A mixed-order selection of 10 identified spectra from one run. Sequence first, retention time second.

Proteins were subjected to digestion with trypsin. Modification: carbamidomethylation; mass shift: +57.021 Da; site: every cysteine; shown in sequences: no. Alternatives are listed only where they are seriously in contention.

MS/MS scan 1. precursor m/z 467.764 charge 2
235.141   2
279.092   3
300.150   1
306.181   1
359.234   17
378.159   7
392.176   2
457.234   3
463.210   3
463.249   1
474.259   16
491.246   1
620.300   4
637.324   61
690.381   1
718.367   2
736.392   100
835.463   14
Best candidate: VVVYDLAR (99%)
Peak annotations: 359.23 is y3 | 474.26 is y4 | 637.32 is y5 | 736.39 is y6 | 835.46 is y7 | 457.23 is y4-NH3 | 620.30 is y5-NH3 | 718.37 is y6-H2O | 300.15 is int DLA | 378.16 is int VYD | 392.18 is int YDL | 491.25 is int VYDL
tR = 29.3 min

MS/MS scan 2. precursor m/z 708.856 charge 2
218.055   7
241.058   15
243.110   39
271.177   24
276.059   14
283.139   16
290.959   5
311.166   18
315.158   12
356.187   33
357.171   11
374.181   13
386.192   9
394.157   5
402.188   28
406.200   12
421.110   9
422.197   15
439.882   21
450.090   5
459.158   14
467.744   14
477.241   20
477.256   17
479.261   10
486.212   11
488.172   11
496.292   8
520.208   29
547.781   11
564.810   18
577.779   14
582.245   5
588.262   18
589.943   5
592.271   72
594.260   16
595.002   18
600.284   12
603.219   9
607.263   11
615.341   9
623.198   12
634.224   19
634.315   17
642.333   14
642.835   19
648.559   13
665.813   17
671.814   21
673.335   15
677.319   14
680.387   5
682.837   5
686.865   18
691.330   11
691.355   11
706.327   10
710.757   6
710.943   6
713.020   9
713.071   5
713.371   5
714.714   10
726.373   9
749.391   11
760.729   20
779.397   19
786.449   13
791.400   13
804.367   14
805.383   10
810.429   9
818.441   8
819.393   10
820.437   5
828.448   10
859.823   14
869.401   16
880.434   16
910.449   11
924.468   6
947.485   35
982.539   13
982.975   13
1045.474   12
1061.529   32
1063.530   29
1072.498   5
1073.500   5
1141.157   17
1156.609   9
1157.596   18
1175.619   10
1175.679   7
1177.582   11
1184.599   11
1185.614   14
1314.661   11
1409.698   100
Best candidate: NQINELIDGICK (98%)
Peak annotations: 477.26 is y4 | 592.27 is y5 | 818.44 is y7 | 947.49 is y8 | 1061.53 is y9 | 243.11 is b2 | 356.19 is b3 | 1156.61 is y10-H2O | 1157.60 is y10-NH3 | 642.84 is y11-H2O++ | 582.25 is b5-NH3
tR = 55.4 min

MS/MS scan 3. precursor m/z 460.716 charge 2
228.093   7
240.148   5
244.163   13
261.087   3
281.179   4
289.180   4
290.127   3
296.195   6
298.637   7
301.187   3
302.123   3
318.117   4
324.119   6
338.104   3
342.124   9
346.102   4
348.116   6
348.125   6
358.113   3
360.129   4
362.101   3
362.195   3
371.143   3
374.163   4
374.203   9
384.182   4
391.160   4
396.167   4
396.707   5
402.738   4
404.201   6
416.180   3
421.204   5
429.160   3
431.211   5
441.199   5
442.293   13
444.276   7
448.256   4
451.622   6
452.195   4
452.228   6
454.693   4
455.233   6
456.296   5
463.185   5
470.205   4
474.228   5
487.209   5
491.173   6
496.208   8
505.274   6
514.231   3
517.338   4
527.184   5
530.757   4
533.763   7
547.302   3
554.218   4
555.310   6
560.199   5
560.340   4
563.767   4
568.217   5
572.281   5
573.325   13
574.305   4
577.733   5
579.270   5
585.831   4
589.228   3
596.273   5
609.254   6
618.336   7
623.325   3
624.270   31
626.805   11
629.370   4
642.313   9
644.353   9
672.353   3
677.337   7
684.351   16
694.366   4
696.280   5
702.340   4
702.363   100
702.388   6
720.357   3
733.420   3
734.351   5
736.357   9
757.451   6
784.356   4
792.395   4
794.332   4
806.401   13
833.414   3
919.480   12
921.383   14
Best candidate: SMEETVPK (95%)
Peak annotations: 244.16 is y2 | 444.28 is y4 | 573.33 is y5 | 702.36 is y6 | 833.41 is y7 | 348.13 is b3 | 555.31 is y5-H2O | 684.35 is y6-H2O | 560.20 is b5-H2O
tR = 8.1 min

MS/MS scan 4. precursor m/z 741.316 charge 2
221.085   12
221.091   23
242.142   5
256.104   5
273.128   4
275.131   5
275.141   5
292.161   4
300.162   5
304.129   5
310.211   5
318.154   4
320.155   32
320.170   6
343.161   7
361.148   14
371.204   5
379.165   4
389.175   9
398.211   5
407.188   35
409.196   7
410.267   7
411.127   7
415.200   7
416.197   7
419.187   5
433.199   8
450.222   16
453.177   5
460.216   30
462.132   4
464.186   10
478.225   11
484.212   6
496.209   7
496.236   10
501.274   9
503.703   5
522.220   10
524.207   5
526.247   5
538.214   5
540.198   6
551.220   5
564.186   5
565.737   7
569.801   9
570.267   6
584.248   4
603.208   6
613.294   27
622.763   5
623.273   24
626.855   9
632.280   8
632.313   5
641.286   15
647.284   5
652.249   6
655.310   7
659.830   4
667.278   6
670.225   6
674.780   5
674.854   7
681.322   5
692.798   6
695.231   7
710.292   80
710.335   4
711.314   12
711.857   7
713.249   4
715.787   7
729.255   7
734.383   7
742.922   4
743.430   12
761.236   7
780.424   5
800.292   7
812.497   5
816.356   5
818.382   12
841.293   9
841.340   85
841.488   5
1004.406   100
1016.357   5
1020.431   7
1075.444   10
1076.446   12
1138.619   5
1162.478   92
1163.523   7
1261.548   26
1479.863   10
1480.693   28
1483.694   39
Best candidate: GYVSAYMSTDMEK (99%)
Peak annotations: 522.22 is y4 | 623.27 is y5 | 710.29 is y6 | 841.34 is y7 | 1004.41 is y8 | 1162.48 is y10 | 1261.55 is y11 | 221.09 is b2 | 320.16 is b3 | 407.19 is b4 | 478.23 is b5 | 641.29 is b6 | 1075.44 is b10 | 622.76 is y11-NH3++ | 389.18 is b4-H2O | 460.22 is b5-H2O | 292.16 is a3 | 613.29 is a6 | 453.18 is int SAYM | 1076.45 is b10 isotope
Likely interfering peptide: NWYSDADMPASAR, 2+, precursor 742.31. Ions: 501.27 is y5 | 551.22 is b4 | 632.31 is y6 | 818.38 is y8 | 1020.43 is y10
tR = 35.5 min

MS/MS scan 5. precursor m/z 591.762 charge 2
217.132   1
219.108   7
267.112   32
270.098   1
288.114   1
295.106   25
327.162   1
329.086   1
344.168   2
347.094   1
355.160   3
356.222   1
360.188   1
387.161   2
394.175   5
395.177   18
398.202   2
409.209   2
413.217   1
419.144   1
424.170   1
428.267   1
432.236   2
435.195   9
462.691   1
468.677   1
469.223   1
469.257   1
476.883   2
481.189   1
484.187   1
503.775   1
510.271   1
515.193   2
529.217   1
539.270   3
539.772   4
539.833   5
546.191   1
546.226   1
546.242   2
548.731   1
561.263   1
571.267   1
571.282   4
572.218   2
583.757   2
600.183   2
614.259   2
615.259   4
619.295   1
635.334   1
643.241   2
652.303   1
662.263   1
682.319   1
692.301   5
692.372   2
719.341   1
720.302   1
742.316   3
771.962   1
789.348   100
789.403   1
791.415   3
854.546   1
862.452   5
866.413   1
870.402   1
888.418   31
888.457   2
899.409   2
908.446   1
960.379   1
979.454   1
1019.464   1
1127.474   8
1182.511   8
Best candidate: YMVPQECGAK (99%)
Peak annotations: 435.20 is y4 | 692.30 is y6 | 789.35 is y7 | 395.18 is y7++ | 888.42 is y8 | 1019.46 is y9 | 295.11 is b2 | 394.18 is b3 | 619.30 is b5 | 546.23 is y5-H2O | 870.40 is y8-H2O | 267.11 is a2 | 1182.51 is prec | 355.16 is int PQE | 643.24 is int PQECGA
tR = 13.4 min

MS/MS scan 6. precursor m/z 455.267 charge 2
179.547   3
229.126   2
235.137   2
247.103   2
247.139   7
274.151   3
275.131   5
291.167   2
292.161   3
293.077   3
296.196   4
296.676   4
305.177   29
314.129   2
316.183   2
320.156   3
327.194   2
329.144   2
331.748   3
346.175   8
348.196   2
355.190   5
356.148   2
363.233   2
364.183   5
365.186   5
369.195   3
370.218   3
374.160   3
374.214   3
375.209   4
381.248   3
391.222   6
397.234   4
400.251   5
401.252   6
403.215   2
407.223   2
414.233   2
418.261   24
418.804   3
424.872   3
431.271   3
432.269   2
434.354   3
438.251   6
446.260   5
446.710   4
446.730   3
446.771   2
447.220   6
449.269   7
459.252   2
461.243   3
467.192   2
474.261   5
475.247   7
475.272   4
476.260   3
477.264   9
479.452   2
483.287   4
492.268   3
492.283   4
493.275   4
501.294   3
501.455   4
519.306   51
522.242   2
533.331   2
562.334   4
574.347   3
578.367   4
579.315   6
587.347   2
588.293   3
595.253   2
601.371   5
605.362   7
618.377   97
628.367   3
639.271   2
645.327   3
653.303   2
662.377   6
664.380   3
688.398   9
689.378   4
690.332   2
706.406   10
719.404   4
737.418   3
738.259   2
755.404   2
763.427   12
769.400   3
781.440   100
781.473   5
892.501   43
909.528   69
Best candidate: KYVTLTGK (99%)
Peak annotations: 305.18 is y3 | 418.26 is y4 | 519.31 is y5 | 618.38 is y6 | 781.44 is y7 | 391.22 is y7++ | 292.16 is b2 | 492.28 is b4 | 605.36 is b5 | 706.41 is b6 | 763.43 is b7 | 400.25 is y4-H2O | 501.29 is y5-H2O | 274.15 is b2-H2O | 275.13 is b2-NH3 | 474.26 is b4-H2O | 475.25 is b4-NH3 | 587.35 is b5-H2O | 688.40 is b6-H2O | 689.38 is b6-NH3 | 363.23 is a3 | 446.26 is prec-H2O++ | 909.53 is prec | 316.18 is int TLT | 346.18 is int YVT-H2O | 364.18 is int YVT | 477.26 is int YVTL
tR = 5.0 min

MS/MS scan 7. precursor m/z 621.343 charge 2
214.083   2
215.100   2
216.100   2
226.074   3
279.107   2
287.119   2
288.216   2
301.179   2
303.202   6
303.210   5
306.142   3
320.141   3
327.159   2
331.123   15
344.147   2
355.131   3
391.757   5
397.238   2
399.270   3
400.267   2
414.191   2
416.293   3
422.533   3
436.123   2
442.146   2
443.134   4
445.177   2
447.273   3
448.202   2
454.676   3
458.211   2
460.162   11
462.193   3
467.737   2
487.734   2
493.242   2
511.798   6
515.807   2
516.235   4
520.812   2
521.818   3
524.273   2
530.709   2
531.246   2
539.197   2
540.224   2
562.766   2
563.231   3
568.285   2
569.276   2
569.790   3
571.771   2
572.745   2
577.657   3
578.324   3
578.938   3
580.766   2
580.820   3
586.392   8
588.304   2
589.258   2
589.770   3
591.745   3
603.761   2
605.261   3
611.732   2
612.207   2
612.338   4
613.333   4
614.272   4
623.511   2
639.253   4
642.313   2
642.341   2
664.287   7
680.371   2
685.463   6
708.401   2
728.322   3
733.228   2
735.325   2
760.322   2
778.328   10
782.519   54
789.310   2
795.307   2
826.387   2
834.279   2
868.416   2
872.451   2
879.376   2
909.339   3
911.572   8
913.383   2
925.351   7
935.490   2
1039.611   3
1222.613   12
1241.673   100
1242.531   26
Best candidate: SDQEPVAVLKR (99%)
Peak annotations: 303.21 is y2 | 416.29 is y3 | 586.39 is y5 | 685.46 is y6 | 782.52 is y7 | 391.76 is y7++ | 911.57 is y8 | 1039.61 is y9 | 331.12 is b3 | 460.16 is b4 | 826.39 is b8 | 399.27 is y3-NH3 | 447.27 is y8-H2O++ | 511.80 is y9-NH3++ | 442.15 is b4-H2O | 443.13 is b4-NH3 | 539.20 is b5-H2O | 639.25 is b6-NH3 | 612.34 is prec-H2O++ | 1241.67 is prec
tR = 14.8 min

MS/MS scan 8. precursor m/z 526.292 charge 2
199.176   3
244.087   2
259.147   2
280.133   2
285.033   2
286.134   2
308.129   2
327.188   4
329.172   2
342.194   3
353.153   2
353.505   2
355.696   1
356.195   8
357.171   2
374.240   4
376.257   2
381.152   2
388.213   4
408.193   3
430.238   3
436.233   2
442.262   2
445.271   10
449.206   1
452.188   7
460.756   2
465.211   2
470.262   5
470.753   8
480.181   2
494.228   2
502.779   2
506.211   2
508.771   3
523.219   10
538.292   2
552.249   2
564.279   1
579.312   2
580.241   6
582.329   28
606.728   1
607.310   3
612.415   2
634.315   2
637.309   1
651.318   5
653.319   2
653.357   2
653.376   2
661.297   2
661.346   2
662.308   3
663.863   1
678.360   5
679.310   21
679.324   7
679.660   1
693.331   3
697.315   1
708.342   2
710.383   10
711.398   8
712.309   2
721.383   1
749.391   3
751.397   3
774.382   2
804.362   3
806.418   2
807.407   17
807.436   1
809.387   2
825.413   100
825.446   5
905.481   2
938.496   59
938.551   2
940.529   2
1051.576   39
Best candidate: IIDGAHAAGVK (99%)
Peak annotations: 374.24 is y4 | 445.27 is y5 | 582.33 is y6 | 653.38 is y7 | 327.19 is y7++ | 710.38 is y8 | 355.70 is y8++ | 825.41 is y9 | 938.50 is y10 | 342.19 is b3 | 470.26 is b5 | 607.31 is b6 | 678.36 is b7 | 749.39 is b8 | 806.42 is b9 | 905.48 is b10 | 807.41 is y9-H2O | 460.76 is y10-H2O++ | 199.18 is a2 | 442.26 is a5 | 1051.58 is prec | 381.15 is int DGAH
tR = 6.5 min

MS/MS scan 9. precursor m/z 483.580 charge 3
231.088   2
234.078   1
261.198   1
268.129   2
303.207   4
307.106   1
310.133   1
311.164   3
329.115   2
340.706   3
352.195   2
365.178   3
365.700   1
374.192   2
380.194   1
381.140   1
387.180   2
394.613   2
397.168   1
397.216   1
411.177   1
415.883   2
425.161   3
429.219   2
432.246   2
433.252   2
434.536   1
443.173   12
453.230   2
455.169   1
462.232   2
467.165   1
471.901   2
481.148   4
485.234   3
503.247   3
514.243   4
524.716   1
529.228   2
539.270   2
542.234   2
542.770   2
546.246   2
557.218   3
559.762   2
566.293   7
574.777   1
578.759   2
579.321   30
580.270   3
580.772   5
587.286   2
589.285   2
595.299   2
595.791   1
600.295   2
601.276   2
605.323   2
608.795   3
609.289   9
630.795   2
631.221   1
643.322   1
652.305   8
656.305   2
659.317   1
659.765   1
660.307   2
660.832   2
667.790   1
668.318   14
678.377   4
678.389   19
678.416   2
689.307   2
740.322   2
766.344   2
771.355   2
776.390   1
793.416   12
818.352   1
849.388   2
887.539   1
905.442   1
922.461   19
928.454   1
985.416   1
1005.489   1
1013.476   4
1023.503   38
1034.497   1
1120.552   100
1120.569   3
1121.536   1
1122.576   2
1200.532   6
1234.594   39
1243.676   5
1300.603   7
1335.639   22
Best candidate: LTNPTEDVFEKR (99%)
Peak annotations: 303.21 is y2 | 432.25 is y3 | 579.32 is y4 | 678.39 is y5 | 793.42 is y6 | 397.22 is y6++ | 922.46 is y7 | 1023.50 is y8 | 1120.57 is y9 | 374.19 is y9+++ | 1234.59 is y10 | 1335.64 is y11 | 668.32 is y11++ | 771.36 is b7 | 776.39 is y6-NH3 | 905.44 is y7-NH3 | 453.23 is y7-NH3++ | 1005.49 is y8-H2O | 503.25 is y8-H2O++ | 608.80 is y10-H2O++ | 609.29 is y10-NH3++ | 659.32 is y11-H2O++ | 311.16 is b3-H2O | 443.17 is int PTED | 689.31 is int PTEDVF
tR = 27.4 min

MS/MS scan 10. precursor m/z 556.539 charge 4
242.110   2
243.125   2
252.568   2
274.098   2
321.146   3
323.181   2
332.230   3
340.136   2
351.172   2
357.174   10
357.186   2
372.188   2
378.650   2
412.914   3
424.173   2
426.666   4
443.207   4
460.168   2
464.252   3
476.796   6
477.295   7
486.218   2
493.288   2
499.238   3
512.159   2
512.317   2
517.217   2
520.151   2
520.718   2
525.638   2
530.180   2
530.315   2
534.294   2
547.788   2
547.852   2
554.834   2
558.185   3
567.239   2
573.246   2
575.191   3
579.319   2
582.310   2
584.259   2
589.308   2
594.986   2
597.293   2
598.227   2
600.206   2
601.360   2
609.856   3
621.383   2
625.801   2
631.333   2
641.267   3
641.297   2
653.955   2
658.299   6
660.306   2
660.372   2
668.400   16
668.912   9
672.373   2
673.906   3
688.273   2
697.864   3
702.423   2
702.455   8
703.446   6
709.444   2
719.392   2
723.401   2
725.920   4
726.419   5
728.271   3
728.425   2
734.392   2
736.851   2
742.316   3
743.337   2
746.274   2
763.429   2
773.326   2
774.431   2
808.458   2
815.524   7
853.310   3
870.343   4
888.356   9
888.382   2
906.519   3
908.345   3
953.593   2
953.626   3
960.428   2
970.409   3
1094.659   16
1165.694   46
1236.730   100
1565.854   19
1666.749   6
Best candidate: AELENTDDVAAAAHLGTVIGKK (99%)
Peak annotations: 332.23 is y3 | 702.46 is y7 | 815.52 is y8 | 476.80 is y9++ | 512.32 is y10++ | 1094.66 is y11 | 1165.69 is y12 | 1236.73 is y13 | 412.91 is y13+++ | 668.40 is y14++ | 725.92 is y15++ | 1565.85 is y16 | 443.21 is b4 | 658.30 is b6 | 773.33 is b7 | 888.36 is b8 | 609.86 is y13-H2O++ | 774.43 is y16-H2O++ | 641.27 is b6-NH3 | 870.34 is b8-H2O | 970.41 is b9-NH3 | 351.17 is int AAAH | 357.17 is int LEN | 486.22 is int ELEN | 477.30 is y9++ isotope | 726.42 is y15++ isotope
tR = 45.1 min